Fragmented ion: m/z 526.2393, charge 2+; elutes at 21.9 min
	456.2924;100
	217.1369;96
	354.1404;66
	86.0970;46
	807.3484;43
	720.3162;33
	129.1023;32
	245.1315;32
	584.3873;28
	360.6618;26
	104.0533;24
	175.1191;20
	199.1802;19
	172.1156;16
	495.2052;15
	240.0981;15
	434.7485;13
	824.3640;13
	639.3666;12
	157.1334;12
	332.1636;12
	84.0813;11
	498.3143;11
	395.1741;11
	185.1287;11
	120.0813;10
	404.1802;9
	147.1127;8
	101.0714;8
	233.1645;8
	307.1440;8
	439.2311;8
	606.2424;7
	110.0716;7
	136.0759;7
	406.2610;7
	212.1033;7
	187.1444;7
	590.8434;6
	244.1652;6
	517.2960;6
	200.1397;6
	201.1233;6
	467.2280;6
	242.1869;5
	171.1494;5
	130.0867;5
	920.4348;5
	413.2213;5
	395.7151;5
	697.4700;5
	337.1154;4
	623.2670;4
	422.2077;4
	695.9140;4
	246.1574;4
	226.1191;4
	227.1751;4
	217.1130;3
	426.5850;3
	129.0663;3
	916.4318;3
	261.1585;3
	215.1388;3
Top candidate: MLSPQGMC[+57.0215]K, 99%
Molecular formula: C42H74N12O13S3 | Precursor error: -1.9 ppm | Share of listed intensity explained: 48% | Bond coverage: 7 of 8 | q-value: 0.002 | Taxon: Psylliodes chrysocephalus | Peptide ends: one end was not made by the enzyme
Fragment annotation:
	456.2924;100 "?"
	217.1369;96 "a2"
	354.1404;66 "?"
	86.0970;46 "imm L/I"
	807.3484;43 "y7"
	720.3162;33 "y6"
	129.1023;32 "y1-H2O"
	245.1315;32 "b2"
	584.3873;28 "?"
	360.6618;26 "y6^2+"
	104.0533;24 "imm M"
	175.1191;20 "?"
	199.1802;19 "?"
	172.1156;16 "?"
	495.2052;15 "y4"
	240.0981;15 "?"
	434.7485;13 "?"
	824.3640;13 "?"
	639.3666;12 "?"
	157.1334;12 "?"
	332.1636;12 "b3"
	84.0813;11 "imm K-NH3"
	498.3143;11 "?"
	395.1741;11 "y7-H2O^2+"
	185.1287;11 "?"
	120.0813;10 "?"
	404.1802;9 "y7^2+"
	147.1127;8 "y1"
	101.0714;8 "imm Q"
	233.1645;8 "?"
	307.1440;8 "y2"
	439.2311;8 "?"
	606.2424;7 "y5-NH3"
	110.0716;7 "?"
	136.0759;7 "?"
	406.2610;7 "?"
	212.1033;7 "?"
	187.1444;7 "?"
	590.8434;6 "?"
	244.1652;6 "?"
	517.2960;6 "?"
	200.1397;6 "?"
	201.1233;6 "int LS"
	467.2280;6 "?"
	242.1869;5 "?"
	171.1494;5 "?"
	130.0867;5 "y1-NH3"
	920.4348;5 "y8"
	413.2213;5 "?"
	395.7151;5 "?"
	697.4700;5 "?"
	337.1154;4 "?"
	623.2670;4 "y5"
	422.2077;4 "?"
	695.9140;4 "?"
	246.1574;4 "?"
	226.1191;4 "int PQ"
	227.1751;4 "?"
	217.1130;3 "?"
	426.5850;3 "?"
	129.0663;3 "?"
	916.4318;3 "?"
	261.1585;3 "?"
	215.1388;3 "?"

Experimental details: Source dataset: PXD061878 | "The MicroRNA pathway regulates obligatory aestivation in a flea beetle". The sample was obtained from Psylliodes chrysocephalus. Recorded for this sample: material: whole body, adult females (pool of 4). The proteins had been digested by trypsin. Fragmentation by HCD; spectra measured on Q Exactive.